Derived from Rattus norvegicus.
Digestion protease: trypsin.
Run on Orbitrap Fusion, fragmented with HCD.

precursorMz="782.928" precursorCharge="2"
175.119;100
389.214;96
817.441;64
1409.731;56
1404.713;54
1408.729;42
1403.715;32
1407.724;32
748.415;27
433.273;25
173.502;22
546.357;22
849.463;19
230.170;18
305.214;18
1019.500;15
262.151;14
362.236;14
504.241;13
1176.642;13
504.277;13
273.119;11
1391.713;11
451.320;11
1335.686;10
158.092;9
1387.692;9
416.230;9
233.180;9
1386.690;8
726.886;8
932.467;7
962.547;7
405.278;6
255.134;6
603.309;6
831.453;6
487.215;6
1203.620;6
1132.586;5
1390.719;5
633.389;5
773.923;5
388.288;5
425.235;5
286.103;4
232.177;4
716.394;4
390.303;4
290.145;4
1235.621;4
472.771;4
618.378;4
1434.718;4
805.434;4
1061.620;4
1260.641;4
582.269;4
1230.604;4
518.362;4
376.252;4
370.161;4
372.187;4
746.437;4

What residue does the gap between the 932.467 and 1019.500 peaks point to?
Observed 87.033, residue mass 87.032, matched to serine (S).

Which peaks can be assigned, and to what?
175.119 y1+ +R
290.145 y2+ +D
389.214 y3+ +V
504.241 y4+ +D
603.309 y5+ +V
716.394 y6+ +I
817.441 y7+ +T
932.467 y8+ +D
1019.500 y9+ +S
1132.586 y10+ +I
1203.620 y11+ +A
362.236 b1+ +[TMTpro]-G
433.273 b2+ +A
546.357 b3+ +I
633.389 b4+ +S
748.415 b5+ +D
849.463 b6+ +T
962.547 b7+ +I
1061.620 b8+ +V
1176.642 b9+ +D
158.092 y1-NH3+
273.119 y2-NH3+
372.187 y3-NH3+
487.215 y4-NH3+
831.453 b6-H2O+
405.278 a2+
518.362 a3+
773.923 precursor-H2O++
305.214 cleaved tag

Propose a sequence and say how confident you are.
[TMTpro]-GAISDTIVDVDR
Estimated probability: 99%
Next best: n/a

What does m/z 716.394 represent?
m/z 716.394 is due to y6+, that is, the last 6 residues (IVDVDR), charge 1+.